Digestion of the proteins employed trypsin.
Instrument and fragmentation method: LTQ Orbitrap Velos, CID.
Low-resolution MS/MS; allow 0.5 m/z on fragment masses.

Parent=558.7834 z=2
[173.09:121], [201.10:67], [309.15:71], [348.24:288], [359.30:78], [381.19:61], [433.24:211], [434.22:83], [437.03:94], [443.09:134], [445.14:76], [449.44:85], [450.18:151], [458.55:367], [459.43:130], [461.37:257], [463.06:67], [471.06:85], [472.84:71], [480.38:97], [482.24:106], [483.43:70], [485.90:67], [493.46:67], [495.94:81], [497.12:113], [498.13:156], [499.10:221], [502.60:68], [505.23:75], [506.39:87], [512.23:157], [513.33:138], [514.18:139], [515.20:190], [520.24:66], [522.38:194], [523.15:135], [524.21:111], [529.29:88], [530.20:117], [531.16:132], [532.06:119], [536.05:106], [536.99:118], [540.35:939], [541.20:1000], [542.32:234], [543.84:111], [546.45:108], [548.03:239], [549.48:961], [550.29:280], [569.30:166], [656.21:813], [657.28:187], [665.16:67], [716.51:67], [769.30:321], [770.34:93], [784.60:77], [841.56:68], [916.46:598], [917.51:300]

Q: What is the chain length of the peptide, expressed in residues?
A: 10 amino acid residues.

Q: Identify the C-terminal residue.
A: Lysine, i.e. K.

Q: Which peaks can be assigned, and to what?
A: y3 381.19, y4 482.24, y5 569.30, y6 656.21, y7 769.30, y8 916.46, y8²⁺ 458.55, b2 201.10, b3 348.24, b4 461.37, a2 173.09, a4 433.24, a5 520.24, p-H2O²⁺ 549.48, y6 iso1 657.28, y7 iso1 770.34, y8 iso1 917.51

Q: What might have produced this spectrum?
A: SIFISSTM(+15.99)SK (99%)

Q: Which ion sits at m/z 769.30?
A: What appears at m/z 769.30 is y7, namely the last 7 residues (ISSTMSK), charge 1+.